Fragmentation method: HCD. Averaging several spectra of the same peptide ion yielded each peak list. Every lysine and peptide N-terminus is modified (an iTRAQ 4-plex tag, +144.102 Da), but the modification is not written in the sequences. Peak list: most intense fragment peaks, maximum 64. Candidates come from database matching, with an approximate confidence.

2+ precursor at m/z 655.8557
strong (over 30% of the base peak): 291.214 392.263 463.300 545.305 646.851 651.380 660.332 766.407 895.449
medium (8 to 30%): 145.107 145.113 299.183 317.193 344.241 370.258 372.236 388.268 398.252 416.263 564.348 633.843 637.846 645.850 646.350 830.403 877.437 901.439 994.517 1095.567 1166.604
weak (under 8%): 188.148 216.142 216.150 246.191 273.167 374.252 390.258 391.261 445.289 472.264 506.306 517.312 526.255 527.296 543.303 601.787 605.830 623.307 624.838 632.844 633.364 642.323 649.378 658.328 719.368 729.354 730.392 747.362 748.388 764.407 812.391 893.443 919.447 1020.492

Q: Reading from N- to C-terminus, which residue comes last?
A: Lysine (K)

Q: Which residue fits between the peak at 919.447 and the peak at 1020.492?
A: Difference 101.045, in line with threonine (T) (residue mass 101.048).

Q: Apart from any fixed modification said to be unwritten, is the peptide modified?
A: None.

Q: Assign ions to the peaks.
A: y5 651.38; p-18^2+ 646.85; b5 660.33; y2 392.26; y7 895.45; y6 766.41; b4 545.31; y1 291.21; y3 463.30; y4 564.35; whole tag 145.11; a3 388.27; y8 994.52; b3 416.26; y9 1095.57; b2-18 299.18; b2 317.19; b8-18 901.44; y7-18 877.44; b3-18 398.25; b7-18 830.40; b6 747.36; y5-18 633.36; b5-18 642.32; a4 517.31; b6-18 729.35; b8 919.45; y2-18 374.25; b9 1020.49; y3-18 445.29; a6 719.37; b4-18 527.30

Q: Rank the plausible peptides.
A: ATVEDSTATK [confident, 99%]

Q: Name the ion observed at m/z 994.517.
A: The ion at m/z 994.517 is y8, corresponding to the last 8 residues (VEDSTATK), charge 1+.

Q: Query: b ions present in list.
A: b2, b3, b4, b5, b6, b8 and b9.

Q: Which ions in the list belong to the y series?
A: y1, y2, y3, y4, y5, y6, y7, y8 and y9.